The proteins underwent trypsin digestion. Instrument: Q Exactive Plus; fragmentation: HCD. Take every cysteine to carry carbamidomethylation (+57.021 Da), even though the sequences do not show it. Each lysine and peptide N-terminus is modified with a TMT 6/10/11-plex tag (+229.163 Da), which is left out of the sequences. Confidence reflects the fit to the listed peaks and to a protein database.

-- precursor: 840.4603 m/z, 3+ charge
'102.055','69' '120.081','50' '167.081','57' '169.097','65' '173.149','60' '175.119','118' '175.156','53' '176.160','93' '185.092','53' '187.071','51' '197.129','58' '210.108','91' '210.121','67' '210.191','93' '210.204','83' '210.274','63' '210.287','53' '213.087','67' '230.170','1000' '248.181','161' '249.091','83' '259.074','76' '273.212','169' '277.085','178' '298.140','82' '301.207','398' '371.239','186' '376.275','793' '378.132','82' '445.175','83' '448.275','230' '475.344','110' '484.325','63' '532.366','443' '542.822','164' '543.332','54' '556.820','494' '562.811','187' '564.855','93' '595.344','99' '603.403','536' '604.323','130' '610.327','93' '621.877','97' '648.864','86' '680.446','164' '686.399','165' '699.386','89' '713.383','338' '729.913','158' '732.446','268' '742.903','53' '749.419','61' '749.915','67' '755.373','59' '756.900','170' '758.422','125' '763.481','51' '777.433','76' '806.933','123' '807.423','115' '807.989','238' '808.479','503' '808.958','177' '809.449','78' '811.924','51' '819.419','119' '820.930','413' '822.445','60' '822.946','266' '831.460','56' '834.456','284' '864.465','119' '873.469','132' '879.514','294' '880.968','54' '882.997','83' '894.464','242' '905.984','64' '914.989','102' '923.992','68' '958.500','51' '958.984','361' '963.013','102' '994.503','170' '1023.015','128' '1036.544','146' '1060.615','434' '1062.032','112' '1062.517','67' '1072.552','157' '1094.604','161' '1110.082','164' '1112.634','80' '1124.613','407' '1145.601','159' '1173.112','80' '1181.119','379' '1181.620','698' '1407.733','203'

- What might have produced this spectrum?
  AFFCKPSESQFEAGVK, very high

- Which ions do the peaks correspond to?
  intact tag: 230.170
y1+: 376.275
y4+: 603.403
b5++: 556.820
y3+: 532.366
b10++: 820.930
b1+: 301.207
b12++: 958.984
b8++: 713.383
y6+: 879.514
precursor-H2O+++: 834.456
y5+: 732.446
b11++: 894.464
b2+: 448.275
y11+: 1407.733
b13++: 994.503
b9++: 756.900
a1+: 273.212
y15++: 1110.082
y8+: 1094.604
b15++: 1072.552
y14++: 1036.544
b14++: 1023.015
y2+: 475.344
y13++: 963.013
b3+: 595.344
b7++: 648.864
y12++: 882.997
b5+: 1112.634
immonium E: 102.055
b4+: 755.373
internal-PS-H2O: 167.081
internal-PS: 185.092
b10-H2O++: 811.924
immonium F: 120.081